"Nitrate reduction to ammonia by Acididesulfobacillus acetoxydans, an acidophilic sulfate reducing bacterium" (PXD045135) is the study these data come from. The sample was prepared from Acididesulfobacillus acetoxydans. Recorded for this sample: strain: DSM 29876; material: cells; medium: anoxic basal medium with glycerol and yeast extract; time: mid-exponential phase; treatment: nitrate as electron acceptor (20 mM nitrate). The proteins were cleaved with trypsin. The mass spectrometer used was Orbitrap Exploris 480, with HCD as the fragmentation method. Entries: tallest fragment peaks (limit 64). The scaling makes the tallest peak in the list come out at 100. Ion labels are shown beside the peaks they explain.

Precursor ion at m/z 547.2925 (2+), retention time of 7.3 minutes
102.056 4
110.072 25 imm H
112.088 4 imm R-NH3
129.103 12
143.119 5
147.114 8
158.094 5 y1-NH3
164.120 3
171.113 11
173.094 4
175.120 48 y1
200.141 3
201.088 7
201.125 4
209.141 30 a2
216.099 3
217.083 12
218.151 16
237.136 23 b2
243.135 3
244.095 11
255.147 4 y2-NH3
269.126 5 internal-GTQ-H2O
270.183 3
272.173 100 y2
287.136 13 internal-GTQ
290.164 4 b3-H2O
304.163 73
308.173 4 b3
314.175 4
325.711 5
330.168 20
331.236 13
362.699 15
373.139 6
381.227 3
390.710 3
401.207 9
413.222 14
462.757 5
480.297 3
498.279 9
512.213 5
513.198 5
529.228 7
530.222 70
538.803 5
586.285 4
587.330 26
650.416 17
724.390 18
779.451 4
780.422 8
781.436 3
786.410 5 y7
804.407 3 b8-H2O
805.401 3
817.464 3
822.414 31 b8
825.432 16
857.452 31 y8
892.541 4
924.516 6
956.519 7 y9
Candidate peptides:
- HVAGTQLDPR 99%
Matched intensity: 41%
Backbone bonds with an ion: 5 of 9
Precursor neutral mass: 1092.570 Da